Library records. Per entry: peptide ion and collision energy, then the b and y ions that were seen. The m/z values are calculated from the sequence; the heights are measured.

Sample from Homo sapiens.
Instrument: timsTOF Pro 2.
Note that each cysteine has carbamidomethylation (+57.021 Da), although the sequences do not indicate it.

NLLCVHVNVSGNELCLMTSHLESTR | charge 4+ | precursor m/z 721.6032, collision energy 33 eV
- 369.192 = 0.93 b6++
- 492.241 = 0.28 y4
- 531.256 = 0.72 y9++
- 605.325 = 0.53 y5
- 667.813 = 0.83 y11++
- 724.355 = 0.75 y12++
- 737.376 = 0.23 b6
- 742.384 = 0.52 y6
- 829.416 = 0.60 y7
- 836.445 = 0.46 b7
- 874.409 = 1.00 y15++
- 917.925 = 0.54 y16++
- 930.464 = 0.60 y8
- 950.488 = 0.42 b8
- 967.459 = 0.15 y17++
- 977.471 = 0.47 b17++
- 1024.480 = 0.58 y18++
- 1061.504 = 0.52 y9
- 1074.015 = 0.91 y19++
- 1334.619 = 0.36 y11
- 1576.746 = 0.14 y13

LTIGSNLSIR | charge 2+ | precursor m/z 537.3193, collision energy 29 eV
- 375.235 = 0.25 y3
- 488.319 = 0.26 y4
- 602.362 = 0.21 y5
- 689.394 = 0.34 y6
- 746.416 = 1.00 y7
- 859.500 = 0.55 y8
- 960.547 = 0.32 y9

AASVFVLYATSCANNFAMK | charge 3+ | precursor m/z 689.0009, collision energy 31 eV
- 476.250 = 1.00 b5
- 496.259 = 0.50 y4
- 575.319 = 0.39 b6
- 610.302 = 0.18 y5
- 688.403 = 0.36 b7
- 724.345 = 0.51 y6
- 795.376 = 0.43 y14++
- 795.382 = 0.47 y7
- 851.466 = 0.47 b8
- 868.910 = 0.54 y15++
- 955.412 = 0.62 y8
- 1042.444 = 0.17 y9
- 1143.492 = 0.43 y10
- 1214.529 = 0.47 y11

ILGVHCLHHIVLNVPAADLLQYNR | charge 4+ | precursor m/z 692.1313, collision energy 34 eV
- 227.175 = 0.54 b2
- 452.225 = 0.19 y3
- 580.284 = 0.41 y4
- 590.824 = 0.37 b10++
- 640.358 = 1.00 b11++
- 680.355 = 0.20 b6
- 693.368 = 0.19 y5
- 696.900 = 0.35 b12++
- 753.922 = 0.42 b13++
- 793.438 = 0.03 b7
- 806.452 = 0.49 y6
- 887.501 = 0.13 b16++
- 921.479 = 0.43 y7
- 930.498 = 0.23 b8
- 980.533 = 0.27 b18++
- 992.516 = 0.29 y8
- 1063.553 = 0.21 y9
- 1160.606 = 0.24 y10

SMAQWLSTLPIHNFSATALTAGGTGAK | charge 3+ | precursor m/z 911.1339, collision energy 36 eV
- 418.175 = 1.00 b4
- 490.262 = 0.51 y6
- 604.255 = 0.47 b5
- 662.347 = 0.55 y8
- 717.339 = 0.48 b6
- 804.371 = 0.26 b7
- 846.468 = 0.35 y10
- 857.424 = 0.41 b15++
- 857.450 = 0.79 y18++
- 905.419 = 0.20 b8
- 913.992 = 0.98 y19++
- 943.467 = 0.86 b17++
- 947.516 = 0.34 y11
- 964.515 = 0.51 y20++
- 1018.553 = 0.47 y12
- 1064.573 = 0.47 y22++
- 1157.613 = 0.45 y23++

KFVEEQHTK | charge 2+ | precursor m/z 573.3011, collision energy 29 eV
- 248.160 = 0.56 y2
- 385.219 = 1.00 y3
- 513.278 = 0.88 y4
- 642.321 = 0.61 y5
- 771.363 = 0.32 y6
- 870.432 = 0.58 y7
- 999.489 = 0.62 b8

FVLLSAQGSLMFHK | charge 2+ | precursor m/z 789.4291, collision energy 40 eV
- 247.144 = 0.31 b2
- 360.228 = 0.43 b3
- 431.240 = 1.00 y3
- 473.312 = 0.45 b4
- 562.281 = 0.20 y4
- 675.365 = 0.35 y5
- 762.397 = 0.30 y6
- 819.418 = 0.37 y7
- 903.493 = 0.50 b9
- 947.477 = 0.67 y8
- 1016.578 = 0.48 b10
- 1018.514 = 0.22 y9
- 1105.546 = 0.71 y10
- 1147.618 = 0.15 b11
- 1218.630 = 0.22 y11
- 1331.714 = 0.42 y12

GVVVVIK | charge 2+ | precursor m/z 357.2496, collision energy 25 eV
- 256.166 = 0.04 b3
- 260.197 = 0.48 y2
- 359.265 = 0.38 y3
- 458.334 = 0.66 y4
- 557.402 = 1.00 y5

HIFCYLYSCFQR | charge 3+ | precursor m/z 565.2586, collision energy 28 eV
- 398.219 = 1.00 b3
- 450.246 = 0.05 y3
- 542.750 = 0.25 b8++
- 558.249 = 0.49 b4
- 610.277 = 0.96 y4
- 697.309 = 0.70 y5
- 721.313 = 0.28 b5
- 722.313 = 0.40 y10++
- 834.397 = 0.30 b6
- 860.372 = 0.33 y6
- 973.456 = 0.23 y7
- 997.460 = 0.12 b7
- 1084.492 = 0.33 b8

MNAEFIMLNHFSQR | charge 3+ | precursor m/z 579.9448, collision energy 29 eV
- 646.832 = 1.00 y10++
- 674.337 = 0.80 y5
- 711.353 = 0.66 y11++
- 1032.504 = 0.33 y8
- 1145.588 = 0.41 y9